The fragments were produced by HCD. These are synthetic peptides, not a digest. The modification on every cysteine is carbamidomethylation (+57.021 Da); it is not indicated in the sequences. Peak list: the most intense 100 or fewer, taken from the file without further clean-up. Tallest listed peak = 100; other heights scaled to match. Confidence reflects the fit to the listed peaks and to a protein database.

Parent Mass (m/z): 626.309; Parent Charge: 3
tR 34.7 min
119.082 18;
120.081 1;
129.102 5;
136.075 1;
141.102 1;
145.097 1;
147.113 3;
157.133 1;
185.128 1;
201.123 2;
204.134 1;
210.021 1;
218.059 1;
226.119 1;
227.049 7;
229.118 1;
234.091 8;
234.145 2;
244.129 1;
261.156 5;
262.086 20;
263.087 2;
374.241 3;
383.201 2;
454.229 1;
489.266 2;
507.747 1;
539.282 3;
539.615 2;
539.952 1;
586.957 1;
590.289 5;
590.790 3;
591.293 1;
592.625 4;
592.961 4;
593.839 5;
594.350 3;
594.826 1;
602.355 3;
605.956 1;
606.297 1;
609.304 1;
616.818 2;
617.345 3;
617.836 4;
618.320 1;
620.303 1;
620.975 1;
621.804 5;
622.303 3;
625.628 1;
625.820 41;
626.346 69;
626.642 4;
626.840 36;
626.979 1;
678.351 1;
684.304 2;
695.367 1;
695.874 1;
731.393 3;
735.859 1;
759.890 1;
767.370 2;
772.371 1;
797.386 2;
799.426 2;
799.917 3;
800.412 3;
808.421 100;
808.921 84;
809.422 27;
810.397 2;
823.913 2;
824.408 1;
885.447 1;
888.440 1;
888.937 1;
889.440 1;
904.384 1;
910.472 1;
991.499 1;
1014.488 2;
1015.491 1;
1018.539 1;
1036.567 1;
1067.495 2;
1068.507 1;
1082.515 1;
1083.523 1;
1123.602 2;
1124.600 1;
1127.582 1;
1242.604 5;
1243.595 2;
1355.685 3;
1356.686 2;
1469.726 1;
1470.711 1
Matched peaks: y1-H2O at 129.102, Y immonium at 136.075, y1 at 147.113, int. ID-CO at 201.123, int. ID at 229.118, a2 at 234.091, y2-NH3 at 244.129, y2 at 261.156, b2 at 262.086, b2 isotope at 263.087, y3 at 374.241, int. PER at 383.201, y4 at 489.266, y13+++ at 539.282, y13+++ isotope at 539.615, y13+++ 2nd isotope at 539.952, y14+++ at 592.625, y14+++ isotope at 592.961, y5 at 602.355, p-H2O+++ at 620.303, y11++ at 695.367, y11++ isotope at 695.874, y6 at 731.393, y12++ at 759.890, y13++ at 808.421, y13++ isotope at 808.921, y13++ 2nd isotope at 809.422, y14++ at 888.440, y14++ isotope at 888.937, y14++ 2nd isotope at 889.440
Peptide candidates: {"TCPERPEYLEIDINK": "very strong, 99%"}
Chemical formula: C81H129N21O28S | Monoisotopic mass: 1875.9037 Da | Intensity explained: 51% | Residues whose order the peaks leave open: R5-L9